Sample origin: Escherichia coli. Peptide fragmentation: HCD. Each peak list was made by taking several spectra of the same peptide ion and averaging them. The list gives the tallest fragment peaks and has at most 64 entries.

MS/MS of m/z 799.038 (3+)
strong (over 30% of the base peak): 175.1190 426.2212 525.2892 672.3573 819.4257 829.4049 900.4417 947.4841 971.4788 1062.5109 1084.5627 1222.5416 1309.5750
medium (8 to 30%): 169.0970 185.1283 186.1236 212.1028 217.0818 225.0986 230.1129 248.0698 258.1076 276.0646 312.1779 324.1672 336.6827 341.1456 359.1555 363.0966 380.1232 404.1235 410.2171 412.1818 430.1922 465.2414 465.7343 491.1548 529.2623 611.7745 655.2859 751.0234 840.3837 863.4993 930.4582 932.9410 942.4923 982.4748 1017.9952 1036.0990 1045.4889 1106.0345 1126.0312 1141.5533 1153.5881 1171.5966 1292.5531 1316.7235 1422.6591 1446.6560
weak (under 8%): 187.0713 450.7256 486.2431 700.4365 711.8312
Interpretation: AASEAVK(cm)DAALSC(cm)DQFFVNHR (confidence 99%)
Formula: C102H155N29O36S
Matched intensity: 50%
Backbone bonds with an ion: 12 of 20
Source protein: Small ribosomal subunit protein uS2 (rpsB, P0A7V0)
Order taken from the database: A1-S3, K7-C13
Annotated peaks:
| m/z | ion |
|---|---|
| 175.1190 | y1 |
| 185.1283 | int(AL) |
| 187.0713 | int(DA) |
| 212.1028 | b3-H2O |
| 217.0818 | int(SE) |
| 230.1129 | b3 |
| 258.1076 | int(DAA) |
| 312.1779 | y2 |
| 336.6827 | y5++ |
| 341.1456 | b4-H2O |
| 359.1555 | b4 |
| 410.2171 | y6++ |
| 412.1818 | b5-H2O |
| 426.2212 | y3 |
| 430.1922 | b5 |
| 465.7343 | y7-NH3++ |
| 525.2892 | y4 |
| 529.2623 | b6 |
| 672.3573 | y5 |
| 819.4257 | y6 |
| 930.4582 | y7-NH3 |
| 947.4841 | y7 |
| 1045.4889 | y8-NH3 |
| 1062.5109 | y8 |
| 1292.5531 | y10-H2O |